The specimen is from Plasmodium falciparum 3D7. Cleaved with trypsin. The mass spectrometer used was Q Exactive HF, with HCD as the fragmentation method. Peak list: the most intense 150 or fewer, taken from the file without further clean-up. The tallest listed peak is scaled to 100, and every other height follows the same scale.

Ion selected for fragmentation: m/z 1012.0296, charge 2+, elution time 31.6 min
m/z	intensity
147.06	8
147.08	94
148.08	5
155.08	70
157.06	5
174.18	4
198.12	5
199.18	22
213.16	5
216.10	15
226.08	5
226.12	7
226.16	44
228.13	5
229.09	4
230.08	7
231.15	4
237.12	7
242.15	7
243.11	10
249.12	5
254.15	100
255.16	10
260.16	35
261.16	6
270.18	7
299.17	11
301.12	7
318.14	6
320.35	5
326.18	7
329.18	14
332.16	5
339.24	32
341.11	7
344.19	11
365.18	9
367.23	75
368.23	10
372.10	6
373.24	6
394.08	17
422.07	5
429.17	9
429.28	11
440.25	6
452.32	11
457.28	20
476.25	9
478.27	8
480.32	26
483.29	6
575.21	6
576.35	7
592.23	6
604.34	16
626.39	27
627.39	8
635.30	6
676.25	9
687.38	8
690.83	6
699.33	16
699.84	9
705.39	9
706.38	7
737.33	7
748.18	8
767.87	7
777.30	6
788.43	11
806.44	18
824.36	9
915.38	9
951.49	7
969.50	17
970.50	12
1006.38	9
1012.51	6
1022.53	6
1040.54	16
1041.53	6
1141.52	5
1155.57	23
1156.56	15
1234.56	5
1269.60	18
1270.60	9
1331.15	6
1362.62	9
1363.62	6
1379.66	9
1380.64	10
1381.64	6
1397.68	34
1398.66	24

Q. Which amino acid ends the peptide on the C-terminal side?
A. The residue is glutamine (Q).

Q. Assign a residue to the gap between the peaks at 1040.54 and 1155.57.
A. Taking the difference yields 115.03, in agreement with aspartate (D), residue mass 115.03.

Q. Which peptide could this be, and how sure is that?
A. KSQIFTTYADNQPGVLIQ
Reliability: 99%
Competing matches: none

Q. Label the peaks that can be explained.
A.
ion	m/z
y1	147.08
y1 isotope	148.08
b2-H2O	198.12
y2-H2O	242.15
internal PGV	254.15
internal PGV isotope	255.16
y2	260.16
y2 isotope	261.16
internal GVL	270.18
internal ADN	301.12
b3-H2O	326.18
internal SQI	329.18
b3	344.19
internal PGVL	367.23
internal PGVL isotope	368.23
y3	373.24
internal ADNQ	429.17
a4	429.28
b4-NH3	440.25
b4	457.28
internal SQIF	476.25
internal PGVLI	480.32
a5	576.35
b5	604.34
y6	626.39
y6 isotope	627.39
b11²⁺	635.30
b6-H2O	687.38
b12-NH3²⁺	690.83
b12²⁺	699.33
b12²⁺ isotope	699.84
b6	705.39
b14-NH3²⁺	767.87
b7-H2O	788.43
b7	806.44
b8-H2O	951.49
b8	969.50
b8 isotope	970.50
b9-H2O	1022.53
b9	1040.54
b10	1155.57
b11	1269.60
b11 isotope	1270.60
b12-H2O	1379.66
b12-NH3	1380.64
b12-NH3 isotope	1381.64
b12	1397.68

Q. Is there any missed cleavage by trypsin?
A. 1 missed: after K1.

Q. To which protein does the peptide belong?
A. Heat shock 70 kDa protein (P11144), residues 437 to 454; number of other genes with the same peptide: 2.

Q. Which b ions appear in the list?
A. b3, b4, b5, b6, b7, b8, b9, b10, b11 and b12.

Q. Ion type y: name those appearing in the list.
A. y1, y2, y3 and y6.